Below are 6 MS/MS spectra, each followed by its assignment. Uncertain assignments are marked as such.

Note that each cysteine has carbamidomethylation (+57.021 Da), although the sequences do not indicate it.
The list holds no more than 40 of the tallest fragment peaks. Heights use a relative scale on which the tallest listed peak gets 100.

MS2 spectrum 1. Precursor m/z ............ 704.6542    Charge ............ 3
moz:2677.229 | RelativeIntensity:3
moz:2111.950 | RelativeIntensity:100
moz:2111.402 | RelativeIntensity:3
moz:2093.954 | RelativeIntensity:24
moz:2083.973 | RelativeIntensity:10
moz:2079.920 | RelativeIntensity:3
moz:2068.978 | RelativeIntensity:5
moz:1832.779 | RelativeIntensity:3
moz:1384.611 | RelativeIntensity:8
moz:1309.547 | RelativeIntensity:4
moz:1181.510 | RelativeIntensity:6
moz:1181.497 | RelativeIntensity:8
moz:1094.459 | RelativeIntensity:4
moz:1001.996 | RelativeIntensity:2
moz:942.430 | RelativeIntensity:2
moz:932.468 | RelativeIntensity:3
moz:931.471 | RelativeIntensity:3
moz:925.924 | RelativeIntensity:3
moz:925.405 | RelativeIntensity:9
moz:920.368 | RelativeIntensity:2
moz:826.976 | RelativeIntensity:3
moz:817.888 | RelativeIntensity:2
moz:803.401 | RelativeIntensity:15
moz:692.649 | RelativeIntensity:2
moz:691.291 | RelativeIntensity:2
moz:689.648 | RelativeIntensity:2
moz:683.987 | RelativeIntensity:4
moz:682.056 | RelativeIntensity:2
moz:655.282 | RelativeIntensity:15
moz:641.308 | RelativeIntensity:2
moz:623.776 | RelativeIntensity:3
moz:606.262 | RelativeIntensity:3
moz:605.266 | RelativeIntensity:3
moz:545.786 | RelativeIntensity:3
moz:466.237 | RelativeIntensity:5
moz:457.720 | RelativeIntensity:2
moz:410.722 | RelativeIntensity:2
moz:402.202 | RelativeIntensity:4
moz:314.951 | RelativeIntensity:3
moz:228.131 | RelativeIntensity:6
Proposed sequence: none found

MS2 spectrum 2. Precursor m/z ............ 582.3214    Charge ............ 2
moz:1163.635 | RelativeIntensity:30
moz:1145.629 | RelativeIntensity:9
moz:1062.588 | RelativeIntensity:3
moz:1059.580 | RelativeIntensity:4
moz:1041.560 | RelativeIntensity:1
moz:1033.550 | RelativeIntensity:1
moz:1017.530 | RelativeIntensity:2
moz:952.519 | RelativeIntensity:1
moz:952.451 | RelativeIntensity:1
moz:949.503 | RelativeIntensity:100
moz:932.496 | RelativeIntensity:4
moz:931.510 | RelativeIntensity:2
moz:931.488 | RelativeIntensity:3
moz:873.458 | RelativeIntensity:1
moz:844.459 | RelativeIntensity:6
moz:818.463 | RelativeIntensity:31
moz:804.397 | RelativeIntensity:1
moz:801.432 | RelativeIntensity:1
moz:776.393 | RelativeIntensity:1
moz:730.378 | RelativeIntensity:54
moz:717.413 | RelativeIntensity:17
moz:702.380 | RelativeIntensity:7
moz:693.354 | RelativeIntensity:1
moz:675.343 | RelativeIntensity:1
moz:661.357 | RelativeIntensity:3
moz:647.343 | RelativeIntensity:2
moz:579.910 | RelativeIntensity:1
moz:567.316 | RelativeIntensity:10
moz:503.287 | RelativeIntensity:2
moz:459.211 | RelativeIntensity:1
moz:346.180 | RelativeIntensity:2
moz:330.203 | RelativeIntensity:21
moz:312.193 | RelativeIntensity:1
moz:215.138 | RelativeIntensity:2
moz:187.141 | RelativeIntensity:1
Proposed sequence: TIMTK(+86.04)DLQK, probability 0.90
Monoisotopic mass: 1162.6268 Da
Error: +1.3 ppm
Explained intensity: 60%
Cleavages seen: 7 of 8
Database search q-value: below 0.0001
Peak assignments: 187.141 is a2, 215.138 is b2, 346.180 is b3, 503.287 is y4, 661.357 is b5, 717.413 is y5, 776.393 is b6, 801.432 is y6-NH3, 818.463 is y6, 931.488 is y7-H2O, 949.503 is y7, 1017.530 is b8, 1062.588 is y8, 1163.635 is p

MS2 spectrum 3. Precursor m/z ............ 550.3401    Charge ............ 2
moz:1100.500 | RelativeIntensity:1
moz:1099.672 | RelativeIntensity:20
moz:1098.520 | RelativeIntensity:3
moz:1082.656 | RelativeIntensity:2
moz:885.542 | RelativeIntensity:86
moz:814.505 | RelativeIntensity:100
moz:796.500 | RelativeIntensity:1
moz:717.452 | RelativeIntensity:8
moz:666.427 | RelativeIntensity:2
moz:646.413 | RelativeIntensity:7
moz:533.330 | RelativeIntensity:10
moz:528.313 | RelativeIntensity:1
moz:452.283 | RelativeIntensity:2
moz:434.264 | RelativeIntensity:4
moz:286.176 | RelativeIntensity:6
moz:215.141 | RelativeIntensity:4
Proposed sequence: TIAPALVSK(+72.02)K, probability 0.85
Monoisotopic mass: 1098.6649 Da
Error: +0.7 ppm
Explained intensity: 96%
Cleavages seen: 6 of 9
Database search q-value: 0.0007
Peak assignments: 215.141 is b2, 286.176 is b3, 434.264 is y3, 533.330 is y4, 646.413 is y5, 666.427 is b7, 717.452 is y6, 796.500 is y7-H2O, 814.505 is y7, 885.542 is y8, 1099.672 is p

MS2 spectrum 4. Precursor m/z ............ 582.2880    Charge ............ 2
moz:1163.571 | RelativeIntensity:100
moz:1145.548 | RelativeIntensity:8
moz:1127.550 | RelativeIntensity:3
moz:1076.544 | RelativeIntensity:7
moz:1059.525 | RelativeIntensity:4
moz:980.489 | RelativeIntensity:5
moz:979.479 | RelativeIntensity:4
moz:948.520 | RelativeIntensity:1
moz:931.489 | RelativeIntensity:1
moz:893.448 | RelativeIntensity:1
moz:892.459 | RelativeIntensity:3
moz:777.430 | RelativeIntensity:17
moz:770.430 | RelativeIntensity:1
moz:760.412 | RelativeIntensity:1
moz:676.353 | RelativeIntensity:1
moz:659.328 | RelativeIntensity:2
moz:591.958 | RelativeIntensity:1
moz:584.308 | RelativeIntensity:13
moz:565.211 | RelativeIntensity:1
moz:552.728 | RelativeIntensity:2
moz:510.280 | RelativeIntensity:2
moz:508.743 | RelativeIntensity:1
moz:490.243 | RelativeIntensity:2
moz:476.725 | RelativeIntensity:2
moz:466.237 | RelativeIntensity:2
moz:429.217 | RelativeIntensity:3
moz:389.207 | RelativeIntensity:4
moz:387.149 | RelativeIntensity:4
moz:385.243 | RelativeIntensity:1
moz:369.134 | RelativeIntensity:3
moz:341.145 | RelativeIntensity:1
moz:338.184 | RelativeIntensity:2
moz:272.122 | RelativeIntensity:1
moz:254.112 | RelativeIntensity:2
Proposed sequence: SPSDPK(+86.04)QYR, probability 0.85
Monoisotopic mass: 1162.5619 Da
Error: -0.3 ppm
Explained intensity: 77%
Cleavages seen: 6 of 8
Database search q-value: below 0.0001
Protein: Nardilysin (Nrdc, Q8BHG1)
Position in protein: 103-111
Peak assignments: 254.112 is b3-H2O, 272.122 is b3, 338.184 is y2, 369.134 is b4-H2O, 387.149 is b4, 389.207 is y5++, 466.237 is y3, 490.243 is y7++, 777.430 is y5, 892.459 is y6, 979.479 is y7, 980.489 is y7 iso1, 1059.525 is y8-NH3, 1076.544 is y8, 1163.571 is p

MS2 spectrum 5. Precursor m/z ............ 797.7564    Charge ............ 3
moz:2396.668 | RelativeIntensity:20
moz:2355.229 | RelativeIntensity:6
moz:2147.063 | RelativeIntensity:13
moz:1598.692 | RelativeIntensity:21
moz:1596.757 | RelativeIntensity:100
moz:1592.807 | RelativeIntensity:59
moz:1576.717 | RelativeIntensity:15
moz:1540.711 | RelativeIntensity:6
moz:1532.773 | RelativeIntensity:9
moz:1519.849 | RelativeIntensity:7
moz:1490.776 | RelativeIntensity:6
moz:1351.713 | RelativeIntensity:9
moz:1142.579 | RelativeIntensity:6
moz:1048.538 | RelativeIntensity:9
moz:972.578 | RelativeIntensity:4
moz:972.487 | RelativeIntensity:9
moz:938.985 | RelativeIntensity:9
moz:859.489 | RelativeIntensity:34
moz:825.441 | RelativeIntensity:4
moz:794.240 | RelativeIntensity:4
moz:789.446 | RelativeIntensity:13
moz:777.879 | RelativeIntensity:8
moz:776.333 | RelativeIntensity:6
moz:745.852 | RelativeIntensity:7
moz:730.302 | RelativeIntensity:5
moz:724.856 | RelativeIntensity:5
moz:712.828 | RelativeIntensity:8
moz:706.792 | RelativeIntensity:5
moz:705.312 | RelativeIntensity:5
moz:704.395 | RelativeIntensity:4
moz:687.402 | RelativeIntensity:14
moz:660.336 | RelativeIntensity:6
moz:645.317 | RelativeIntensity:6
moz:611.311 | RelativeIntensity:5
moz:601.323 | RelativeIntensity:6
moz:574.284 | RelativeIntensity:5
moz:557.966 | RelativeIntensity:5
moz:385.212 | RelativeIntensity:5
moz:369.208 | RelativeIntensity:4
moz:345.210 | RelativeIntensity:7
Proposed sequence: VVGELAQQM(+15.99)IGYNLATK(+86.04)QTPK, probability 0.40
Peak assignments: 345.210 is y3, 385.212 is b4, 687.402 is y5, 825.441 is b8, 859.489 is y7, 938.985 is y16-NH3++, 972.487 is b9, 972.578 is y8, 1142.579 is b11, 1532.773 is b14

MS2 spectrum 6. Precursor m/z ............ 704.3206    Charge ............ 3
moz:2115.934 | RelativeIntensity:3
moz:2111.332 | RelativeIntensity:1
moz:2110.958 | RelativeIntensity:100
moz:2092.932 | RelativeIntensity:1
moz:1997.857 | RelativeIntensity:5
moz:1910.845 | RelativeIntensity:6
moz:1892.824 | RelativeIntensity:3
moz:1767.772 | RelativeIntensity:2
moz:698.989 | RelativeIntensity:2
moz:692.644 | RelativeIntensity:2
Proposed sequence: LSSGSEEDK(+86.04)KEEDSDEIK, probability 0.15; alternatively LSSGSEEDKK(+86.04)EEDSDEIK, probability 0.15
The fragments leave the site open.
Peak assignments for the leading candidate: 1892.824 is y16-H2O, 1910.845 is y16, 1997.857 is y17, 2110.958 is p

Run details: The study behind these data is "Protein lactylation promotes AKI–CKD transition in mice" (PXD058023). The sample was sourced from Mus musculus. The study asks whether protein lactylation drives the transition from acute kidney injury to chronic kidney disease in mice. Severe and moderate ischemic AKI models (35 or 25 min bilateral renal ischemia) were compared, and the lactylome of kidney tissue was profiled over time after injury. Proteins were subjected to digestion with trypsin. The data come from timsTOF Pro. Fragments with a clear isotope pattern were recalculated as singly charged ions.